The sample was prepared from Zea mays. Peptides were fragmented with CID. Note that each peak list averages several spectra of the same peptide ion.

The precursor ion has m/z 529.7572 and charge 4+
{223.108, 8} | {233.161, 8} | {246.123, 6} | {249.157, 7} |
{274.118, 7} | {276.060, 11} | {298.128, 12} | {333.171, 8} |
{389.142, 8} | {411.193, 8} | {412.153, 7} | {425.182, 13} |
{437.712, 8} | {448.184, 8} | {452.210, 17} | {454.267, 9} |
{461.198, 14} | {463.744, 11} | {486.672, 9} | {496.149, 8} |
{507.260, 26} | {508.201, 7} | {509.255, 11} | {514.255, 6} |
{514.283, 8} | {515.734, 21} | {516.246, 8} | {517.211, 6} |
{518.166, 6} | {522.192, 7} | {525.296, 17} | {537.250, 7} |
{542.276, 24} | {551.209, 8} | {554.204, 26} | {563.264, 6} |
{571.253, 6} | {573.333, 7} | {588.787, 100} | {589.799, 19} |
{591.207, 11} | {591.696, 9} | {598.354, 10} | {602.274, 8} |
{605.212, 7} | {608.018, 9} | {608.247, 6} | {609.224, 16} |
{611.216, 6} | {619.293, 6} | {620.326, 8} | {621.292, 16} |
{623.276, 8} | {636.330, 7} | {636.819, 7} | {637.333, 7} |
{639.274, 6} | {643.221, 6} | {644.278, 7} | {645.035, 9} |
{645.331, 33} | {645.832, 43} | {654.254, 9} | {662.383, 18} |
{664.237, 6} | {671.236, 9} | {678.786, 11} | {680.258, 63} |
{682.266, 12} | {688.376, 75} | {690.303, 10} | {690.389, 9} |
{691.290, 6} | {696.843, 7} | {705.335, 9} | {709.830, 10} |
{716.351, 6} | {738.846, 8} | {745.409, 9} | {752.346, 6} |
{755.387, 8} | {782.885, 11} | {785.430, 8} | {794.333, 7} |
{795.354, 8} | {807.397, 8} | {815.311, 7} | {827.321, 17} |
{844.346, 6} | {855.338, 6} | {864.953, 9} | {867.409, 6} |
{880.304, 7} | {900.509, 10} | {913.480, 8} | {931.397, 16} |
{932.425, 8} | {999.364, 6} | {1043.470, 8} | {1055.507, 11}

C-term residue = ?
Lysine (K).

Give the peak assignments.
ion	m/z
b_2	276.060
b_3	389.142
y_4	454.267
y_8(2+)	463.744
y_9(2+)	507.260
internal PHAHV	542.276
y_10(2+)	588.787
b_5-H2O	591.207
b_5	609.224
y_11-H2O(2+)	636.330
y_11-NH3(2+)	636.819
y_11(2+)	645.331
y_11(2+) isotope	645.832
b_6	680.258
y_6	688.376
y_14(2+)	782.885
b_7	827.321

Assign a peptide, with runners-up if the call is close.
DC(cam)LYGAFIYSTHPHAHVK, 99%

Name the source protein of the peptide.
Indole-3-acetaldehyde oxidase (AO2, O23888), residues 603 to 620.